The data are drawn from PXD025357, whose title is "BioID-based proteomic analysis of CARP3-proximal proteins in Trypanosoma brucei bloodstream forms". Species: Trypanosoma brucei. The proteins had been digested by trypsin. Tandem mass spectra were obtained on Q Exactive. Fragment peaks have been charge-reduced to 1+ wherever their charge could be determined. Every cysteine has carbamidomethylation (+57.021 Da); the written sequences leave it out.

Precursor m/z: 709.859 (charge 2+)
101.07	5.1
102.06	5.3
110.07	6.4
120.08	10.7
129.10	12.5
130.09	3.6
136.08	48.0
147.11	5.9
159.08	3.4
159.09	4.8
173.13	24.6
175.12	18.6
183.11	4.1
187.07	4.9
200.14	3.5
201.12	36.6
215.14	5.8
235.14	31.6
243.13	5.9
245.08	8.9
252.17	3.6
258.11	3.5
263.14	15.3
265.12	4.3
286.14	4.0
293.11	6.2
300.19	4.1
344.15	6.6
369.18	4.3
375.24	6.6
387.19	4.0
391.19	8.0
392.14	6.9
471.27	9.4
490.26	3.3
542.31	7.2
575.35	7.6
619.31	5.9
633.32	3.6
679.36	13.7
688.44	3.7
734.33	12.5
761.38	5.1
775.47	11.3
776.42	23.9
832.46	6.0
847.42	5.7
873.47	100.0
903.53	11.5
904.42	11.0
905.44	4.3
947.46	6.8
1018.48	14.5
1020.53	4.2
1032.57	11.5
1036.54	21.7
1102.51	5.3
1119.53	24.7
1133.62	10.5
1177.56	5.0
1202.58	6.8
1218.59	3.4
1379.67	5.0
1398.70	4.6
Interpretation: SLVTNGLDEVSER
Chance of being right: 0.99
Chemical formula: C58H99N17O24; Calculated mass: 1417.7049 Da; Explained intensity: 27%; Bonds covered: 9 of 12
Marked peaks:
201.12	b(2)
1119.53	y(10)
173.13	a(2)
175.12	y(1)
1018.48	y(9)
734.33	y(6)
391.19	y(3)
344.15	int(DEV)
619.31	y(5)
847.42	y(7)
102.06	imm E
1102.51	y(10)-17
300.19	b(3)
183.11	b(2)-18
286.14	int(GLD)
1218.59	y(11)
490.26	y(4)